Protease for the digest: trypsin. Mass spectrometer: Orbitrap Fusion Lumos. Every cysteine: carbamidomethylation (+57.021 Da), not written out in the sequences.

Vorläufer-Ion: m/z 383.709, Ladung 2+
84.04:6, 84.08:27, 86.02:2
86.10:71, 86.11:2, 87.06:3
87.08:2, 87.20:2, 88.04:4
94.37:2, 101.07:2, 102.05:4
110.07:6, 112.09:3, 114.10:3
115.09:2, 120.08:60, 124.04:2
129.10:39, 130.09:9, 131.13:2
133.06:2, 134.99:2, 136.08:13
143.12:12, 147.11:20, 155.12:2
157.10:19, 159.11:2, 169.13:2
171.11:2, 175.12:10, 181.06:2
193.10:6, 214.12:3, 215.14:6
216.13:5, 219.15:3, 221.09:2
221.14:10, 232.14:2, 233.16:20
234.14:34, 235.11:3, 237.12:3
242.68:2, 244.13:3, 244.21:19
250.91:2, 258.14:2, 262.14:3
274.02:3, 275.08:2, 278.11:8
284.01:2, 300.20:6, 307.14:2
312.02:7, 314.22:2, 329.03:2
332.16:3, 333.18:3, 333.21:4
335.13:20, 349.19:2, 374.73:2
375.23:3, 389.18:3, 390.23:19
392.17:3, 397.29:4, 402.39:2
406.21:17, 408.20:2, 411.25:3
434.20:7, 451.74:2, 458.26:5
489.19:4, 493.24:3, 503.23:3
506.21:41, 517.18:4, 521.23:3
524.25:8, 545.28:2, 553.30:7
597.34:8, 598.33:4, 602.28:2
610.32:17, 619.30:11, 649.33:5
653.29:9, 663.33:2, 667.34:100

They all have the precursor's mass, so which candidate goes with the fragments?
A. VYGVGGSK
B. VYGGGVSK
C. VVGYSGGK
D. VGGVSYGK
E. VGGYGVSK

VGGYGVSK, listed as E. Matches among the b and y ions: 3 for A, 6 for B, 2 for C, 6 for D and 10 for E.

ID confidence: 99%
Peak identities: y1+ at 147.11; y2+ at 234.14; y3+ at 333.21; y4+ at 390.23; y5+ at 553.30; y6+ at 610.32; y7+ at 667.34; b2+ at 157.10; b3+ at 214.12; b5+ at 434.20; y1-NH3+ at 130.09; y2-H2O+ at 216.13; y7-H2O+ at 649.33; a2+ at 129.10; a5+ at 406.21; internal GVS at 244.13; internal GGY at 278.11; internal GGYG at 335.13; imm K-NH3 at 84.08; imm Y at 136.08